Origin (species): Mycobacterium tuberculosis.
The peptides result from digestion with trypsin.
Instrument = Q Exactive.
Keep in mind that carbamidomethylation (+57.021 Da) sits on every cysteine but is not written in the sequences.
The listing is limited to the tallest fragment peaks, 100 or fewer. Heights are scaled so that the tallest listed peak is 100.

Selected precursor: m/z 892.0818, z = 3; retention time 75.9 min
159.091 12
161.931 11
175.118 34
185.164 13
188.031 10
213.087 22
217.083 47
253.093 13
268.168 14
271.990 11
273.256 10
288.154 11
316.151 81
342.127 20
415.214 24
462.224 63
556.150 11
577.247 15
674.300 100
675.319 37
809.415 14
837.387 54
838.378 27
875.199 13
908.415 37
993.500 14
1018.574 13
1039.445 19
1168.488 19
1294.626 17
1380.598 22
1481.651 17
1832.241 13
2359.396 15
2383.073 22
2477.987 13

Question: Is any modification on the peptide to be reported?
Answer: No, none to report.

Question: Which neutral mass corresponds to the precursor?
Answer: First m/z − 1.00728, then × 3: 2673.224 Da.

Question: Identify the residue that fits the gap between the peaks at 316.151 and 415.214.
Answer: Observed difference: 99.063. Matching residue: valine (V). Residue mass: 99.068.

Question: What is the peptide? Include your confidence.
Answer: {"TDVVLTALQHDTPDEMAYPDGTER": "99%"}

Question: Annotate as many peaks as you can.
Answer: 175.118 [y(1)], 213.087 [internal-PD], 217.083 [b(2)], 253.093 [internal-HD], 288.154 [a(3)], 316.151 [b(3)], 342.127 [internal-PDE], 415.214 [b(4)], 462.224 [y(4)], 577.247 [y(5)], 674.300 [y(6)], 837.387 [y(7)], 908.415 [y(8)], 1039.445 [y(9)], 1168.488 [y(10)], 1380.598 [y(12)]

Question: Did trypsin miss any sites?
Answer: Missed cleavages: none.

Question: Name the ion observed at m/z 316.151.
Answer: The signal at m/z 316.151 is annotated b(3): the first 3 residues (TDV), charge 1+.

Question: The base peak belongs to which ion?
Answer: Ion: y(6). m/z: 674.300. Corresponds to the last 6 residues (PDGTER), charge 1+.